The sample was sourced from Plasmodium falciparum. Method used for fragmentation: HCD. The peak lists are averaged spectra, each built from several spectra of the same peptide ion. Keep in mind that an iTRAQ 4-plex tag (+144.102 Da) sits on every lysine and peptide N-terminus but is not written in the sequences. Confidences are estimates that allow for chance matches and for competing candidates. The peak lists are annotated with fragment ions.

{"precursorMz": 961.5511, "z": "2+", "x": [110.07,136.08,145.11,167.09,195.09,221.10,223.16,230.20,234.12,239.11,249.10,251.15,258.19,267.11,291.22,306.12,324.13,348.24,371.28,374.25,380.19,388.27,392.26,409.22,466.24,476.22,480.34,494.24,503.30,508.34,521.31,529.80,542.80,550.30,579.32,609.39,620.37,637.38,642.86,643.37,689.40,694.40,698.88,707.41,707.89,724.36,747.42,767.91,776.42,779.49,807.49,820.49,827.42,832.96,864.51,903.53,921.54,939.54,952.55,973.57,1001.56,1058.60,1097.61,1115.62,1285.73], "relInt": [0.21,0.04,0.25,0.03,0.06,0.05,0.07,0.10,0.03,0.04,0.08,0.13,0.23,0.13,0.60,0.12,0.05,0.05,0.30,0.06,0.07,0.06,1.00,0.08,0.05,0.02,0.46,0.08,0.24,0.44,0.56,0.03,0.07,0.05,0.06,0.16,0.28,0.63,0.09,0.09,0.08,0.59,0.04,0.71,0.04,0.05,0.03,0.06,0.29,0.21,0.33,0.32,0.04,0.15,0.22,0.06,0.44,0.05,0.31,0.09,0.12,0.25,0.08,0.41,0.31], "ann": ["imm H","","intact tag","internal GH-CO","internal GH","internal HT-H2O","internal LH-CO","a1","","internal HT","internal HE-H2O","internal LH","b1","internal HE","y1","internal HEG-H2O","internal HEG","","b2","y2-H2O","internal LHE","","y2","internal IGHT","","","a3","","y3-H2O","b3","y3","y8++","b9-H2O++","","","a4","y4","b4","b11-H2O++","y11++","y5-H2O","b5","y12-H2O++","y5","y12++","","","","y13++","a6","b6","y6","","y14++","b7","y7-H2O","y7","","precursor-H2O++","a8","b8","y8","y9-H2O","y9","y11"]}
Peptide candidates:
1) LLHEGIGHTISVETK, 99%
Modified residues: only the fixed ones
Backbone bonds with an ion: 14 of 14